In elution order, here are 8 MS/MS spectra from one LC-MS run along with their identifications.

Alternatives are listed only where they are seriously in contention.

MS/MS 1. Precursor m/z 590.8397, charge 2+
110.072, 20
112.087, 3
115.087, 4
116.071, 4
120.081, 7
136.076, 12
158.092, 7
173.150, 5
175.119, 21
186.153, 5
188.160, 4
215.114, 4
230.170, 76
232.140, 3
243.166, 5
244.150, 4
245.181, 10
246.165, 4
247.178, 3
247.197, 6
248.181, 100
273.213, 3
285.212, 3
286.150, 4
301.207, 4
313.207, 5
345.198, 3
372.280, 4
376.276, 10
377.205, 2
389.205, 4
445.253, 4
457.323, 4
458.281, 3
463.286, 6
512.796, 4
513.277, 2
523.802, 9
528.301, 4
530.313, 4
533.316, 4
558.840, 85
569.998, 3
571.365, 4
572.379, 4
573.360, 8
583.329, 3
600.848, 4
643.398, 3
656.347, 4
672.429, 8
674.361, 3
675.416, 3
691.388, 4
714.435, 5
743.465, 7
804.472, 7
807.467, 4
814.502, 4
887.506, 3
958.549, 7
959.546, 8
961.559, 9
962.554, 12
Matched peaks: {"y1+ +R": 175.119, "y2+ +G": 232.140, "y5+ +AAA": 445.253, "y7+ +FV": 691.388, "y8+ +L": 804.472, "b1+ +(tmt)-M(ox)": 377.205, "b5+": 807.467, "y1-NH3+": 158.092, "y2-NH3+": 215.114, "y3-NH3+": 286.150, "y7-NH3+": 674.361, "b3-CH4SO+": 573.360, "b4-CH4SO+": 672.429, "b5-CH4SO+": 743.465, "b6-CH4SO+": 814.502, "p-CH4SO++": 558.840, "immonium R-NH3": 112.087, "immonium F": 120.081, "cleaved tag": 230.170}
Top candidate: (tmt)-M(ox)LFVAAAGR (0.90)
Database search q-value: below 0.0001 | Neutral mass: 1179.665 Da | Order taken from the database: F3-V4

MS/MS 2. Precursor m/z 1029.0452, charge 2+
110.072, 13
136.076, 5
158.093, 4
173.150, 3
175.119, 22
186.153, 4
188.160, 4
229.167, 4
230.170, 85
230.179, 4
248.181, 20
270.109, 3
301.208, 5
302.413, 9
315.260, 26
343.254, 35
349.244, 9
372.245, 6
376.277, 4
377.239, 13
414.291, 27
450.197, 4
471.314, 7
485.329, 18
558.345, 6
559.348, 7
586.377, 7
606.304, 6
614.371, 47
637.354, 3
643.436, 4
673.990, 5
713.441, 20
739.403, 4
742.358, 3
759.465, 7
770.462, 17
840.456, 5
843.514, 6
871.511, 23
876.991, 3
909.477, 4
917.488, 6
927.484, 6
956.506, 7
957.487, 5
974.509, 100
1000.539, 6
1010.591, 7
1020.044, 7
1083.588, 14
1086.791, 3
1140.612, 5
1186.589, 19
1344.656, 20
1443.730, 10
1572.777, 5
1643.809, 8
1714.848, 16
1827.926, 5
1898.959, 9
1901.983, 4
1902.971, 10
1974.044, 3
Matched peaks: {"y1+ +R": 175.119, "y5+": 606.304, "y8+ +PTI": 917.488, "y9+ +G": 974.509, "y11+ +PD": 1186.589, "y13+ +GT": 1344.656, "y14+ +V": 1443.730, "y15+ +E": 1572.777, "y16+ +A": 1643.809, "y17+ +A": 1714.848, "b1+ +(tmt)-I": 343.254, "b2+ +A": 414.291, "b3+ +A": 485.329, "b4+ +E": 614.371, "b5+ +V": 713.441, "b6+ +G": 770.462, "b7+ +T": 871.511, "b9+ +PD": 1083.588, "b10+ +G": 1140.612, "y1-NH3+": 158.093, "y9-H2O+": 956.506, "y9-NH3+": 957.487, "a1+": 315.260, "a4+": 586.377, "a7+": 843.514, "p-H2O++": 1020.044, "internal PDG": 270.109, "cleaved tag": 230.170}
Top candidate: (tmt)-IAAEVGTPDGPTIC(cam)SLAR (0.99)
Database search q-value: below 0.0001 | Neutral mass: 2056.076 Da | Order taken from the database: P8-D9, P11-I13, C14-A17

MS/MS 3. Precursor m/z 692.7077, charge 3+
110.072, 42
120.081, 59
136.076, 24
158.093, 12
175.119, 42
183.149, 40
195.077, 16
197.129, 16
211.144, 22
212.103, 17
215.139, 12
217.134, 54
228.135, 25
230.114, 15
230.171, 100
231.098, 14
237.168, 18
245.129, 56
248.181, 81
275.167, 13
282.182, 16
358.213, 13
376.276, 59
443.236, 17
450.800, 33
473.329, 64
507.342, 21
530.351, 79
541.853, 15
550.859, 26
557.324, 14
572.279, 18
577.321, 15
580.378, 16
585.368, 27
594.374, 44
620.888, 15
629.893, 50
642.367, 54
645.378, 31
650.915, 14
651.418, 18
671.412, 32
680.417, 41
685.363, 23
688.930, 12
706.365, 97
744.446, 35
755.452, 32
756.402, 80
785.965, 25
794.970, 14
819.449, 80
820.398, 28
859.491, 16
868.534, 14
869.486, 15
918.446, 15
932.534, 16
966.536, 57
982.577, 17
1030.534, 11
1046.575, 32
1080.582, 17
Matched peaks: {"y1+ +R": 175.119, "y7+": 820.398, "y9+ +PI": 1030.534, "b3+ +(tmt)-M(ox)TV": 577.321, "b4+ +E": 706.365, "b5+ +L": 819.449, "b6+ +I": 932.534, "b7+ +N": 1046.575, "y1-NH3+": 158.093, "y4-CH4SO+": 443.236, "y5-CH4SO+": 572.279, "y6-CH4SO+": 685.363, "y7-CH4SO+": 756.402, "y8-CH4SO+": 869.486, "y9-CH4SO+": 966.536, "y10-CH4SO+": 1080.582, "b4-CH4SO+": 642.367, "b5-CH4SO+": 755.452, "b6-CH4SO+": 868.534, "b7-CH4SO+": 982.577, "cleaved tag": 230.171}
Top candidate: (tmt)-M(ox)TVELINPIAIEQGM(ox)R (0.90)
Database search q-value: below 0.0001 | Neutral mass: 2075.101 Da | Order taken from the database: M1-V3, P8-I9, A10-M15

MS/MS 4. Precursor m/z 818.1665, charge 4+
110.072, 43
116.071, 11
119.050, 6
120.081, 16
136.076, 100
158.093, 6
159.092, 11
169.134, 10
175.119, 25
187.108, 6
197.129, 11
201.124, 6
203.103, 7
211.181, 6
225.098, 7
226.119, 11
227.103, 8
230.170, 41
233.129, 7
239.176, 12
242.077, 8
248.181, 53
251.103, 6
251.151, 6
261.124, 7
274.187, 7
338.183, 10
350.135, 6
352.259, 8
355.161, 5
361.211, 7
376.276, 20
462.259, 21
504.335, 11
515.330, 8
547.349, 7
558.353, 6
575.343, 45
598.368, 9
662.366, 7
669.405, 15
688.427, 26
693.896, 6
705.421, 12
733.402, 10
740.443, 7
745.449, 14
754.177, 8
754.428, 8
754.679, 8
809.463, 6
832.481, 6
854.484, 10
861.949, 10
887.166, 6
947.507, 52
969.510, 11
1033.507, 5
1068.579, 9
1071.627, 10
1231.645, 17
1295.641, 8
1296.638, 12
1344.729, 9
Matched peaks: {"y1+ +R": 175.119, "y2+ +V": 274.187, "y4+ +QL": 515.330, "y5+ +M(ox)": 662.366, "y6+ +A": 733.402, "y9+ +DNA": 1033.507, "y11+ +YV": 1295.641, "b1+ +(tmt)-M": 361.211, "b2+ +T": 462.259, "b3+ +L": 575.343, "b4+ +L": 688.427, "b5+ +G": 745.449, "b6+ +S": 832.481, "b7+ +D": 947.507, "b10+ +YAD": 1296.638, "y1-NH3+": 158.093, "y5-CH4SO+": 598.368, "y6-CH4SO+": 669.405, "y7-CH4SO+": 740.443, "y8-CH4SO+": 854.484, "y9-CH4SO+": 969.510, "y10-CH4SO+": 1068.579, "y11-CH4SO+": 1231.645, "y12-CH4SO+": 1344.729, "a3+": 547.349, "internal LS": 201.124, "internal SH": 225.098, "internal HL": 251.151, "internal LSH": 338.183, "internal DYA": 350.135, "immonium H": 110.072, "immonium Y": 136.076, "cleaved tag": 230.170}
Top candidate: (tmt)-MTLLGSDYADVELSHLYVDNAAM(ox)QLVR (0.99)
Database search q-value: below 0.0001 | Neutral mass: 3268.637 Da | Order taken from the database: Y8-D10, V11-L16, Y17-V18, D19-A21, Q24-L25

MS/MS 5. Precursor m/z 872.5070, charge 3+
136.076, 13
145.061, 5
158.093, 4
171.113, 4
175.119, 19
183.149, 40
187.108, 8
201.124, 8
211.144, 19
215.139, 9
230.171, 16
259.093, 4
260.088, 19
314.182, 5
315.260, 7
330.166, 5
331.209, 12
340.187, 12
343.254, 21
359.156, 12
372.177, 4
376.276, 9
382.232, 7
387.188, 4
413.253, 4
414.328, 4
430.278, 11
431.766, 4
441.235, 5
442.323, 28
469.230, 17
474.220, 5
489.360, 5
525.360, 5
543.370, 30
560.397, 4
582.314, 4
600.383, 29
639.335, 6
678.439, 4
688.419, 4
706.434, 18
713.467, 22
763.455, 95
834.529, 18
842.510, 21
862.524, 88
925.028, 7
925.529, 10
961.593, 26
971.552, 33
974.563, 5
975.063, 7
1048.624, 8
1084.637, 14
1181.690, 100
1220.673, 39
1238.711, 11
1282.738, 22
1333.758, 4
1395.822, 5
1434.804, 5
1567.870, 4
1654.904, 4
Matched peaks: {"y1+ +R": 175.119, "y3+ +GV": 331.209, "y4+ +V": 430.278, "y6+ +GI": 600.383, "y7+ +I": 713.467, "y8+ +E": 842.510, "y9+ +E": 971.552, "y10+ +I": 1084.637, "y11+ +P": 1181.690, "y12+ +T": 1282.738, "y13+ +I": 1395.822, "y15+ +GD": 1567.870, "y16+ +S": 1654.904, "b1+ +(tmt)-L": 343.254, "b2+ +V": 442.323, "b3+ +T": 543.370, "b4+ +Y": 706.434, "b5+ +G": 763.455, "b6+ +V": 862.524, "b7+ +V": 961.593, "b8+ +S": 1048.624, "b10+ +GD": 1220.673, "b11+ +I": 1333.758, "b12+ +T": 1434.804, "y1-NH3+": 158.093, "y3-NH3+": 314.182, "y4-NH3+": 413.253, "b3-H2O+": 525.360, "b4-H2O+": 688.419, "a1+": 315.260, "a2+": 414.328, "a4+": 678.439, "a6+": 834.529, "internal SG": 145.061, "internal IG": 171.113, "internal PI-CO": 183.149, "internal VS": 187.108, "internal VT": 201.124, "internal PI": 211.144, "internal IT": 215.139, "internal EE": 259.093, "internal SGD": 260.088, "internal DIT": 330.166, "internal PIE": 340.187, "internal VSGD": 359.156, "internal IEE": 372.177, "internal GDIT": 387.188, "internal TPIE": 441.235, "internal PIEE": 469.230, "internal PIEEI": 582.314, "internal PIEEIG": 639.335, "immonium Y": 136.076, "cleaved tag": 230.171}
Top candidate: (tmt)-LVTYGVVSGDITPIEEIGIVGVR (0.98)
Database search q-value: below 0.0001 | Neutral mass: 2614.499 Da | Order taken from the database: G9-D10, G18-I19, G21-V22

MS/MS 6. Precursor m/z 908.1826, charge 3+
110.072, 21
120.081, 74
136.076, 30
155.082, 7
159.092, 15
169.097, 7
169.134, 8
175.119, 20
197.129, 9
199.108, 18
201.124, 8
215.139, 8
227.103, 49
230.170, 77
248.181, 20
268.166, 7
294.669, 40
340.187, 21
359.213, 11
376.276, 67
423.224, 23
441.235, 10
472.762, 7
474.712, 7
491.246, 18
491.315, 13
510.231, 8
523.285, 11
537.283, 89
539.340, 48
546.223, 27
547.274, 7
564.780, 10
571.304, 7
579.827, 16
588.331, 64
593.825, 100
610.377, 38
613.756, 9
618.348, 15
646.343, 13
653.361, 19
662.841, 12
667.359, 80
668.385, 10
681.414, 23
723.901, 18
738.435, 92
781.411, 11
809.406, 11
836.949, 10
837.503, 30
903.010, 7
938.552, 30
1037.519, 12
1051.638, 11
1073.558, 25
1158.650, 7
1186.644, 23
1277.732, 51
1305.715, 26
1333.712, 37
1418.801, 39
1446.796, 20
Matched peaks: {"y1+ +K(tmt)": 376.276, "y2+ +Y": 539.340, "y3+ +A": 610.377, "y4+ +A": 681.414, "y5+ +G": 738.435, "y6+ +V": 837.503, "y7+ +T": 938.552, "y8+ +L": 1051.638, "y10+ +PE": 1277.732, "internal IPE": 340.187, "internal PELT": 441.235, "immonium F": 120.081, "immonium Y": 136.076, "immonium W": 159.092, "cleaved tag": 230.170}
Top candidate: (tmt)-RSNGIWELFIPELTVGAAYK(tmt) (0.90)
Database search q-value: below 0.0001 | Neutral mass: 2721.526 Da | Order taken from the database: R1-I10, P11-E12

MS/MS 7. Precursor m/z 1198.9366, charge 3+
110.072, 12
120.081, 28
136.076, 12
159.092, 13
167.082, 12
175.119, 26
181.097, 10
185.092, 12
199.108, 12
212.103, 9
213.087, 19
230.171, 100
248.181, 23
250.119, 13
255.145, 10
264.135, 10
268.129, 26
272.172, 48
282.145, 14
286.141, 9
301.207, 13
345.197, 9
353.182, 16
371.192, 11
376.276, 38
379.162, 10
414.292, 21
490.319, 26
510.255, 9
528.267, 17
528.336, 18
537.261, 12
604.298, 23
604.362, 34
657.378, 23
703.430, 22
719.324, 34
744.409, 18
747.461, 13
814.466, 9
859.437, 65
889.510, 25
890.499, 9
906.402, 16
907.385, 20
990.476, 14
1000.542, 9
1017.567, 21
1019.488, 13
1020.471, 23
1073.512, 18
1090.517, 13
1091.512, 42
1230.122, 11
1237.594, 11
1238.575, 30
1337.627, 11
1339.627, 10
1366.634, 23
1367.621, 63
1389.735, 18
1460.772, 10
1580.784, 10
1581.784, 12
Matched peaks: {"y1+ +K(tmt)": 376.276, "y2+ +N": 490.319, "y3+ +N": 604.362, "y4+ +V": 703.430, "y5+ +W": 889.510, "y6+ +Q": 1017.567, "y10+": 1389.735, "y11+ +A": 1460.772, "b4+": 604.298, "b7+ +NGM": 906.402, "b8+ +L": 1019.488, "b9+ +A": 1090.517, "b10+ +F": 1237.594, "b11+ +E": 1366.634, "y6-NH3+": 1000.542, "y27-NH3++": 1580.784, "internal PST-H2O": 268.129, "internal PST": 286.141, "internal EIQ-H2O": 353.182, "internal EIQ": 371.192, "internal PSTIE": 528.267, "immonium F": 120.081, "immonium W": 159.092, "cleaved tag": 230.171}
Top candidate: (tmt)-MGADNGMLAFEPSTIEIQAGDTVQWVNNK(tmt) (0.99)
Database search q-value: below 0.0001 | Neutral mass: 3593.788 Da | Order taken from the database: M1-D4, N5-M7, P12-Q18, G20-V23

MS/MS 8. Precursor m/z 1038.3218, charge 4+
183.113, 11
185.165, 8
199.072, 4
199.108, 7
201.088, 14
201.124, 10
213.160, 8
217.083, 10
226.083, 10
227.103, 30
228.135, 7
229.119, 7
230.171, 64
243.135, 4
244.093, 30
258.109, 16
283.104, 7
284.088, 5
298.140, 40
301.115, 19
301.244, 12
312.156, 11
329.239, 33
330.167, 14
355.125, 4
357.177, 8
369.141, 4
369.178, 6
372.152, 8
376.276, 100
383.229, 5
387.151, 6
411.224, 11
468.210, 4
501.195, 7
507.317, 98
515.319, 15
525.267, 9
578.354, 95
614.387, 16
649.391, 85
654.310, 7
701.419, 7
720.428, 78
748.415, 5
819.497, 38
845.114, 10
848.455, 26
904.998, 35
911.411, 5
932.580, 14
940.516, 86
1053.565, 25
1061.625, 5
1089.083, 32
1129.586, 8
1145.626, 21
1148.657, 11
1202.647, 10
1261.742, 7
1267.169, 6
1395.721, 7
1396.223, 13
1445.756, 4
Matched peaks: {"y1+ +K(tmt)": 376.276, "y2+ +M": 507.317, "y3+ +A": 578.354, "y4+ +A": 649.391, "y5+ +A": 720.428, "y6+ +V": 819.497, "y7+ +L": 932.580, "y8+ +E": 1061.625, "y9+ +S": 1148.657, "y10+ +L": 1261.742, "b1+ +(tmt)-V": 329.239, "b2+ +W": 515.319, "b3+ +V": 614.387, "b4+ +S": 701.419, "b8+": 1129.586, "b11++ +PLR": 748.415, "b13++ +AE": 848.455, "b14++ +I": 904.998, "b15++ +A": 940.516, "b17++ +PE": 1053.565, "b18++ +A": 1089.083, "b19++ +L": 1145.626, "b20++ +N": 1202.647, "b21++ +E": 1267.169, "b24++ +GAE": 1395.721, "a1+": 301.244, "internal LS-H2O": 183.113, "internal VL-CO": 185.165, "internal SE-H2O": 199.072, "internal EP-CO": 199.108, "internal AE": 201.088, "internal LS": 201.124, "internal VL": 213.160, "internal SE": 217.083, "internal NE-H2O": 226.083, "internal EP": 227.103, "internal LN": 228.135, "internal EV": 229.119, "internal EI": 243.135, "internal NE": 244.093, "internal QE": 258.109, "internal NEG-H2O": 283.104, "internal APE": 298.140, "internal NEG": 301.115, "internal LSE-H2O": 312.156, "internal LSE": 330.167, "internal LNE": 357.177, "internal APEA": 369.178, "internal NQE": 372.152, "internal EGAE": 387.151, "internal EIAP": 411.224, "internal PEALN": 525.267, "internal PEALNE": 654.310, "cleaved tag": 230.171, "b24++ iso1": 1396.223}
Top candidate: (tmt)-VWVSGNQEPLRAEIAPEALNEGAEVLSELVAAAMK(tmt) (0.90)
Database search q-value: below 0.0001 | Neutral mass: 4149.258 Da | Order taken from the database: G5-E8, P9-R11, A12-E13, P16-E17, G22-E24

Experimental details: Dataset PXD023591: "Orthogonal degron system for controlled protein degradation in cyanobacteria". The sample under study is from Synechococcus elongatus PCC 7942 = FACHB-805. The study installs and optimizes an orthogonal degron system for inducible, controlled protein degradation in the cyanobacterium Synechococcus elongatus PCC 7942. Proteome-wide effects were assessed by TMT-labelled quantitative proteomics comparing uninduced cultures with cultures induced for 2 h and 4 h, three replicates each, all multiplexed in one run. The sample: strain: PCC 7942; method: TMT labelling, nanoLC-MS/MS Q Exactive HF-X, HCD DDA; mixed conditions: uninduced, 2 h induced, 4 h induced degron system (3 replicates each). Enzyme: trypsin.